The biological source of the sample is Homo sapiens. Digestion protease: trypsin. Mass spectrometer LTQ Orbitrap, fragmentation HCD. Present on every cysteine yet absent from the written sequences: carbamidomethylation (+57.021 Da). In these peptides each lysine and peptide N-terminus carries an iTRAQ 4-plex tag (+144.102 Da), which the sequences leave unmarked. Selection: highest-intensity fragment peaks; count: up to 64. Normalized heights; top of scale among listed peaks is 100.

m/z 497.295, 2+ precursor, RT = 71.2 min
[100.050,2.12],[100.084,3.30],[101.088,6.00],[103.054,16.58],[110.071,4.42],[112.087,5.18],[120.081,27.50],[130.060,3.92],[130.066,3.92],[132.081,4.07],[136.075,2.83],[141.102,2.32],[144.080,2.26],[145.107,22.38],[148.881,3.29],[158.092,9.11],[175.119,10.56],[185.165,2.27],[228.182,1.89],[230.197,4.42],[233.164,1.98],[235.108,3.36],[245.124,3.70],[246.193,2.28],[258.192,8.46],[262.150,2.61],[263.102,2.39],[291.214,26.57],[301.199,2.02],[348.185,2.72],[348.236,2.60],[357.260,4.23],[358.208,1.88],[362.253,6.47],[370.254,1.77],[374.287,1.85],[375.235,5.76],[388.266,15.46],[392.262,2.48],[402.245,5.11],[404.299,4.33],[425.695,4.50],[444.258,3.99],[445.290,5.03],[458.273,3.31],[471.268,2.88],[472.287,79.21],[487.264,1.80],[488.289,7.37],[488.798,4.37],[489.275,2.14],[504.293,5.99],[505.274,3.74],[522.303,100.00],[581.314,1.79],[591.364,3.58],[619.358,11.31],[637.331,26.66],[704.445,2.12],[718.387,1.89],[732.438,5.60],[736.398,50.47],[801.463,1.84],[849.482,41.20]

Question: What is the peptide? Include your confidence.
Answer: LVDFLSR (confidence 99%)

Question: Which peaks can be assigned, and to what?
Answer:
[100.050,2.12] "none",[100.084,3.30] "none",[101.088,6.00] "none",[103.054,16.58] "none",[110.071,4.42] "none",[112.087,5.18] "R-NH3 immonium",[120.081,27.50] "F immonium",[130.060,3.92] "none",[130.066,3.92] "none",[132.081,4.07] "none",[136.075,2.83] "none",[141.102,2.32] "none",[144.080,2.26] "none",[145.107,22.38] "whole tag",[148.881,3.29] "none",[158.092,9.11] "y1-NH3",[175.119,10.56] "y1",[185.165,2.27] "none",[228.182,1.89] "none",[230.197,4.42] "a1",[233.164,1.98] "none",[235.108,3.36] "internal DF-CO",[245.124,3.70] "y2-NH3",[246.193,2.28] "none",[258.192,8.46] "b1",[262.150,2.61] "y2",[263.102,2.39] "internal DF",[291.214,26.57] "none",[301.199,2.02] "none",[348.185,2.72] "none",[348.236,2.60] "none",[357.260,4.23] "b2",[358.208,1.88] "y3-NH3",[362.253,6.47] "none",[370.254,1.77] "none",[374.287,1.85] "none",[375.235,5.76] "y3",[388.266,15.46] "none",[392.262,2.48] "none",[402.245,5.11] "none",[404.299,4.33] "none",[425.695,4.50] "none",[444.258,3.99] "none",[445.290,5.03] "none",[458.273,3.31] "none",[471.268,2.88] "none",[472.287,79.21] "b3",[487.264,1.80] "none",[488.289,7.37] "precursor-H2O^2+",[488.798,4.37] "none",[489.275,2.14] "none",[504.293,5.99] "y4-H2O",[505.274,3.74] "y4-NH3",[522.303,100.00] "y4",[581.314,1.79] "none",[591.364,3.58] "a4",[619.358,11.31] "b4",[637.331,26.66] "y5",[704.445,2.12] "a5",[718.387,1.89] "y6-H2O",[732.438,5.60] "b5",[736.398,50.47] "y6",[801.463,1.84] "b6-H2O",[849.482,41.20] "none"

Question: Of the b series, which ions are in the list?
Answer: b1, b2, b3, b4 and b5.

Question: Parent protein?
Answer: Collagen alpha-3(VI) chain (COL6A3, P12111), residues 2698 to 2704.

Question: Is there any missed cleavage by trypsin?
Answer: Missed cleavages: none.

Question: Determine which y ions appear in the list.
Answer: y1, y2, y3, y4, y5 and y6.